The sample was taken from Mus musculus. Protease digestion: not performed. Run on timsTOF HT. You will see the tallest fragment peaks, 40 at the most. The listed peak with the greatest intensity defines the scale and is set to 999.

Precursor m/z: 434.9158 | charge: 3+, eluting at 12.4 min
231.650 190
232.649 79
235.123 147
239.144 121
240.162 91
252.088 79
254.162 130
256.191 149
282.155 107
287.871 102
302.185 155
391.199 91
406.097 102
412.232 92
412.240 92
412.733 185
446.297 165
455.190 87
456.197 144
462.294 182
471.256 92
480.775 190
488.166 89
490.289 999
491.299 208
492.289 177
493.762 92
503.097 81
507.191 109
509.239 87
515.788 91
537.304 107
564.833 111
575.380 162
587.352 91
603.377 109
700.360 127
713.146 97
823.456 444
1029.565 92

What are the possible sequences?
- VRPHIYGYAVK (0.99)

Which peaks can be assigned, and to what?
302.185 = b5^2+; 391.199 = int(GYAV); 412.232 = b7^2+; 455.190 = int(YGYA); 462.294 = a4; 490.289 = b4; 493.762 = b8^2+; 537.304 = y5; 575.380 = a5; 603.377 = b5; 700.360 = y6; 823.456 = b7

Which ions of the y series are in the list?
y5 and y6.